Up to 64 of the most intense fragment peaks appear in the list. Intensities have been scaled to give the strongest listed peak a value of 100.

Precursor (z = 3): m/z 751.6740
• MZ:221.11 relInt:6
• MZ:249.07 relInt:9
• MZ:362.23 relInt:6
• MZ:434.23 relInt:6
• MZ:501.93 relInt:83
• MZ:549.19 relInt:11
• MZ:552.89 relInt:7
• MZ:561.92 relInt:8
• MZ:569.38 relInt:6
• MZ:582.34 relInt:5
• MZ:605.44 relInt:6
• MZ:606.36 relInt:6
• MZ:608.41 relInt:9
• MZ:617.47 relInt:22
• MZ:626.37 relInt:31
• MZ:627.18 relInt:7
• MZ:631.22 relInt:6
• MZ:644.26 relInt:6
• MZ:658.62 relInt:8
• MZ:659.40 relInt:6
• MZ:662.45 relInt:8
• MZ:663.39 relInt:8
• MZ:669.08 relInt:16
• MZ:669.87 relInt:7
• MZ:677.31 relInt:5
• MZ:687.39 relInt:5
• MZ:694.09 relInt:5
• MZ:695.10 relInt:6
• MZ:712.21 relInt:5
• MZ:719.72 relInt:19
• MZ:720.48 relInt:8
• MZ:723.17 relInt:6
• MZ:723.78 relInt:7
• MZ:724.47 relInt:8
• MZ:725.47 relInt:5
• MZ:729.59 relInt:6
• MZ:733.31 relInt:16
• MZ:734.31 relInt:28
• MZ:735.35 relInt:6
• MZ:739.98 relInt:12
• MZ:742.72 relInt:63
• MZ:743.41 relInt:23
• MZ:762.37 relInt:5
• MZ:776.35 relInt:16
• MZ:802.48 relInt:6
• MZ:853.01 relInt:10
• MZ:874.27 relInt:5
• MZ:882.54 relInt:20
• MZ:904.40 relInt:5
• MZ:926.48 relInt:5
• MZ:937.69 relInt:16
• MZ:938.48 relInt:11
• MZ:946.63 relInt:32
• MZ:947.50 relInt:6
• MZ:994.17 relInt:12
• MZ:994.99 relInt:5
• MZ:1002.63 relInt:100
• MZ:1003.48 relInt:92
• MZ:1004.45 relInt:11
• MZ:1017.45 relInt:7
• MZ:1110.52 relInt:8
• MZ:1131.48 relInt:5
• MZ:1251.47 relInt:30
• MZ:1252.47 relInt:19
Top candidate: TFIQC[Carbamidomethyl]SHFTEPENIDTGEK (99%)
Formula: C97H145N25O35S; Calculated mass: 2252.0056 Da; Mass error: -2.4 ppm; Matched intensity: 45%; Cleavages seen: 11 of 18; Measured neutral mass: 2252.000 Da; Residues the ladder does not order: T1-F2, S6-H7, F8-T9, P11-E12, T16-K19
Identified fragments:
• MZ:221.11 relInt:6 ann:a2
• MZ:249.07 relInt:9 ann:b2
• MZ:362.23 relInt:6 ann:b3
• MZ:434.23 relInt:6 ann:y4
• MZ:501.93 relInt:83 ann:y9²⁺
• MZ:549.19 relInt:11 ann:y5
• MZ:552.89 relInt:7 ann:unassigned
• MZ:561.92 relInt:8 ann:b9²⁺
• MZ:569.38 relInt:6 ann:unassigned
• MZ:582.34 relInt:5 ann:unassigned
• MZ:605.44 relInt:6 ann:unassigned
• MZ:606.36 relInt:6 ann:unassigned
• MZ:608.41 relInt:9 ann:unassigned
• MZ:617.47 relInt:22 ann:unassigned
• MZ:626.37 relInt:31 ann:b10²⁺
• MZ:627.18 relInt:7 ann:unassigned
• MZ:631.22 relInt:6 ann:unassigned
• MZ:644.26 relInt:6 ann:y6-H2O
• MZ:658.62 relInt:8 ann:unassigned
• MZ:659.40 relInt:6 ann:unassigned
• MZ:662.45 relInt:8 ann:y6
• MZ:663.39 relInt:8 ann:unassigned
• MZ:669.08 relInt:16 ann:y17³⁺
• MZ:669.87 relInt:7 ann:unassigned
• MZ:677.31 relInt:5 ann:unassigned
• MZ:687.39 relInt:5 ann:unassigned
• MZ:694.09 relInt:5 ann:unassigned
• MZ:695.10 relInt:6 ann:unassigned
• MZ:712.21 relInt:5 ann:unassigned
• MZ:719.72 relInt:19 ann:unassigned
• MZ:720.48 relInt:8 ann:unassigned
• MZ:723.17 relInt:6 ann:unassigned
• MZ:723.78 relInt:7 ann:unassigned
• MZ:724.47 relInt:8 ann:unassigned
• MZ:725.47 relInt:5 ann:unassigned
• MZ:729.59 relInt:6 ann:unassigned
• MZ:733.31 relInt:16 ann:unassigned
• MZ:734.31 relInt:28 ann:unassigned
• MZ:735.35 relInt:6 ann:unassigned
• MZ:739.98 relInt:12 ann:unassigned
• MZ:742.72 relInt:63 ann:unassigned
• MZ:743.41 relInt:23 ann:unassigned
• MZ:762.37 relInt:5 ann:unassigned
• MZ:776.35 relInt:16 ann:y7
• MZ:802.48 relInt:6 ann:y14²⁺
• MZ:853.01 relInt:10 ann:b14²⁺
• MZ:874.27 relInt:5 ann:b7
• MZ:882.54 relInt:20 ann:y15²⁺
• MZ:904.40 relInt:5 ann:unassigned
• MZ:926.48 relInt:5 ann:unassigned
• MZ:937.69 relInt:16 ann:unassigned
• MZ:938.48 relInt:11 ann:unassigned
• MZ:946.63 relInt:32 ann:y16²⁺
• MZ:947.50 relInt:6 ann:unassigned
• MZ:994.17 relInt:12 ann:unassigned
• MZ:994.99 relInt:5 ann:unassigned
• MZ:1002.63 relInt:100 ann:y17²⁺ or y9
• MZ:1003.48 relInt:92 ann:unassigned
• MZ:1004.45 relInt:11 ann:unassigned
• MZ:1017.45 relInt:7 ann:unassigned
• MZ:1110.52 relInt:8 ann:unassigned
• MZ:1131.48 relInt:5 ann:y10
• MZ:1251.47 relInt:30 ann:b10
• MZ:1252.47 relInt:19 ann:b10+i

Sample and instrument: Sample conditions: run type: standard; material: synthetic tryptic peptide pool. Run on Orbitrap Fusion ETD, fragmented with CID. The fragment scans are low resolution (about ±0.5 m/z). The sample consists of synthetic peptides.